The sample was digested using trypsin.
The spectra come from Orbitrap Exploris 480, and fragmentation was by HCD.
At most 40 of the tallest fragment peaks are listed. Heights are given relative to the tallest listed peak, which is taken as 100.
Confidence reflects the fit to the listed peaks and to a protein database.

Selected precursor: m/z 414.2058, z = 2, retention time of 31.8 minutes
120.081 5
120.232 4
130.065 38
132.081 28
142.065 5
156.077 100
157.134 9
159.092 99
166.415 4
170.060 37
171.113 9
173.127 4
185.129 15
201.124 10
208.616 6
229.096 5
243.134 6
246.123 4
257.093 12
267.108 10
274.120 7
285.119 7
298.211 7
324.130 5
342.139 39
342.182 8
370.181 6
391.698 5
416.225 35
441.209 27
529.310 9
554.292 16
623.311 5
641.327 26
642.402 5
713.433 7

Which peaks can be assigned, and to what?
y1 (156.077); y2 (285.119); y3 (342.139); y4 (441.209); y5 (554.292); y6 (641.327); b2 (274.120); y2-H2O (267.108); y3-H2O (324.130); y6-H2O (623.311); a2 (246.123); SL-CO internal (173.127); SL internal (201.124); immonium W (159.092)

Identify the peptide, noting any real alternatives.
  WSLVGEH (0.99)

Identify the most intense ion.
Peak at m/z 156.077, assigned y1: the last residue (H), charge 1+.

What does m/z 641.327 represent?
The identity of the m/z 641.327 peak is y6: the last 6 residues (SLVGEH), charge 1+.

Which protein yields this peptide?
UDP-N-acetylmuramate--L-alanyl-gamma-D-glutamyl-meso-2,6-diaminoheptandioate ligase (mpl, P37773, Escherichia coli), residues 273 to 279.

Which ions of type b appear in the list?
b2.